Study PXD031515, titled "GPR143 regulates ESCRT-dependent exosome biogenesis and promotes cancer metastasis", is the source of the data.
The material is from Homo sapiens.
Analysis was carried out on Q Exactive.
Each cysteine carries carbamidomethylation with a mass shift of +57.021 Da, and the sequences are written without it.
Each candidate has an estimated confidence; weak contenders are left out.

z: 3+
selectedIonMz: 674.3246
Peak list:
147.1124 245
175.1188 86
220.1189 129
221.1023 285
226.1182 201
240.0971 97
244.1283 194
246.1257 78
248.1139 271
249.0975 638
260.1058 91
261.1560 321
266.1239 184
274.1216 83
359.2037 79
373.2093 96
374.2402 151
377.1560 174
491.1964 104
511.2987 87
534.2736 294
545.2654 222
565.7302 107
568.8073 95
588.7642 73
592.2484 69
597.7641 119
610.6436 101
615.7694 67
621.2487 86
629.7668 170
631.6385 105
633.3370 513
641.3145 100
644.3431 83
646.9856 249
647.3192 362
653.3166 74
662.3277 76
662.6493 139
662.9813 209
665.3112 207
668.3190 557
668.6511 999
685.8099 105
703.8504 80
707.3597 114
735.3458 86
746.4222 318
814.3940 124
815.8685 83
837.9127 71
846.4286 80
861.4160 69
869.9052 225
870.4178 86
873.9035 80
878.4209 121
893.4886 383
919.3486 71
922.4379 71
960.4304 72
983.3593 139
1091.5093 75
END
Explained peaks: y1+ +K (147.1124), y2+ +N (261.1560), y3+ +L (374.2402), y4+ +C (534.2736), y5+ +V (633.3370), y6+ +I (746.4222), y7+ +F (893.4886), y8++ +K (511.2987), y9++ +D (568.8073), y13++ (814.3940), y14++ +Q (878.4209), y15+++ +H (631.6385), b2+ +QH (266.1239), y2-NH3+ (244.1283), y14-CH4SO++ (846.4286), y14-NH3++ (869.9052), b2-H2O+ (248.1139), b2-NH3+ (249.0975), b3-NH3+ (377.1560), b4-NH3+ (491.1964), b5-NH3+ (592.2484), b8-NH3+ (983.3593), b10-NH3++ (629.7668), b11-H2O++ (685.8099), b12-H2O++ (735.3458), precursor-H2O+++ (668.3190), precursor-NH3+++ (668.6511), internal CL-CO (246.1257), internal VC (260.1058), internal CL (274.1216), y14-NH3++ iso1 (870.4178)
Candidate: QHQNTM(ox)EDKFIVCLNK
Assignment confidence: 99%
Mass error: +0.7 ppm
Intensity explained: 64%
Protein match: DNA-dependent protein kinase catalytic subunit (PRKDC, P78527)
Organism: Homo sapiens